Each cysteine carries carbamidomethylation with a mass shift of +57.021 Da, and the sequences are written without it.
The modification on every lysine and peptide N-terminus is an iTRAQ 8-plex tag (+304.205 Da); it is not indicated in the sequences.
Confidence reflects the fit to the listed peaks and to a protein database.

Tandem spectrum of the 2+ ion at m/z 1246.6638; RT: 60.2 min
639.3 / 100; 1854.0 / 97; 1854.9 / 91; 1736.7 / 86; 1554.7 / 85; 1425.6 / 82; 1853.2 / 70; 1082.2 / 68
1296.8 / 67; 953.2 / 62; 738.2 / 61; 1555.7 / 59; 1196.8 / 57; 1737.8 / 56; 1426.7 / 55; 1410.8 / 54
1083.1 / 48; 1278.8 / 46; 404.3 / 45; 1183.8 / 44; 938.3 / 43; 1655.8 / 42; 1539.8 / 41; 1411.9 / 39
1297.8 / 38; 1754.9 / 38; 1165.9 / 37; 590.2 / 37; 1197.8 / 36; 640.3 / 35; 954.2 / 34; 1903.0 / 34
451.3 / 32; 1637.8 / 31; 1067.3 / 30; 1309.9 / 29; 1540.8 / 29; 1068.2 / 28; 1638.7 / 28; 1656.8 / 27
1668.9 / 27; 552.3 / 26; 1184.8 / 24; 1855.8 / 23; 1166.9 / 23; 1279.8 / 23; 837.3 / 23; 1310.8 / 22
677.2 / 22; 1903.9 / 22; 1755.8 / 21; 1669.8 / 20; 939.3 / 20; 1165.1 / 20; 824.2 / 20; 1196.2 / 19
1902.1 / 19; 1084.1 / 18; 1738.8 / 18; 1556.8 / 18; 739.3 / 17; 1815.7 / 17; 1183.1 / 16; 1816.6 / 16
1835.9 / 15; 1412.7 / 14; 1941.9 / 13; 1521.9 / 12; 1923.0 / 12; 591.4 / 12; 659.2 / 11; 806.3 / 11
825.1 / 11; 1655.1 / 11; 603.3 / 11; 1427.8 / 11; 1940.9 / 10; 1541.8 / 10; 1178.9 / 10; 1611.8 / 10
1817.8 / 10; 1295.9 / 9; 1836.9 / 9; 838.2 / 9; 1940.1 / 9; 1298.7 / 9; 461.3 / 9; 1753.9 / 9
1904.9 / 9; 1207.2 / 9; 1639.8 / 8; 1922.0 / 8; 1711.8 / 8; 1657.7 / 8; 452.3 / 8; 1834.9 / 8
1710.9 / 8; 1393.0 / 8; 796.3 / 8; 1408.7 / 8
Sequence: VGESFEETLEETVVSTK - 0.99
Chemical formula: C95[13C]14H178N24[15N]2O39
Share of listed intensity explained: 65%
Backbone bonds with an ion: 16 of 16
Peak assignments: y3 = 639.3 | b14 = 1854.0 | b14 isotope = 1854.9 | b11 = 1554.7 | b10 = 1425.6 | b9 = 1296.8 | y4 = 738.2 | b11 isotope = 1555.7 | y8 = 1196.8 | b10 isotope = 1426.7 | y10 = 1410.8 | b1 = 404.3 | b8 = 1183.8 | y6 = 938.3 | b12 = 1655.8 | y11 = 1539.8 | y10 isotope = 1411.9 | b9 isotope = 1297.8 | b13 = 1754.9 | b3 = 590.2 | y8 isotope = 1197.8 | y3 isotope = 640.3 | y14 = 1903.0 | y1 = 451.3 | b12-H2O = 1637.8 | y9 = 1309.9 | y11 isotope = 1540.8 | b12-H2O isotope = 1638.7 | b12 isotope = 1656.8 | y12 = 1668.9 | y2 = 552.3 | b8 isotope = 1184.8 | y5 = 837.3 | y9 isotope = 1310.8 | b4 = 677.2 | y14 isotope = 1903.9 | b13 isotope = 1755.8 | y12 isotope = 1669.8 | y6 isotope = 939.3 | y4 isotope = 739.3 | y13 = 1815.7 | y13 isotope = 1816.6 | b14-H2O = 1835.9 | y11-H2O = 1521.9 | b15-H2O = 1923.0 | b3 isotope = 591.4 | b4-H2O = 659.2 | b5-H2O = 806.3 | b14-H2O isotope = 1836.9 | y5 isotope = 838.2 | b2 = 461.3 | y1 isotope = 452.3 | y10-H2O = 1393.0 | a5 = 796.3 | b10-NH3 = 1408.7

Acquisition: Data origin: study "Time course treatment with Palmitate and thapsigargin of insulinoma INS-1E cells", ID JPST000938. The sample comes from Rattus rattus. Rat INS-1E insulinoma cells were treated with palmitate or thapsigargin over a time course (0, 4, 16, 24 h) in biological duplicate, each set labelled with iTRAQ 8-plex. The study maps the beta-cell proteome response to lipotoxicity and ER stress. The sample: material: INS-1E insulinoma cells; strain: INS-1E. The proteins had been digested by trypsin. Run on LTQ Orbitrap Velos, fragmented with CID. Fragment tolerance: 0.5 m/z.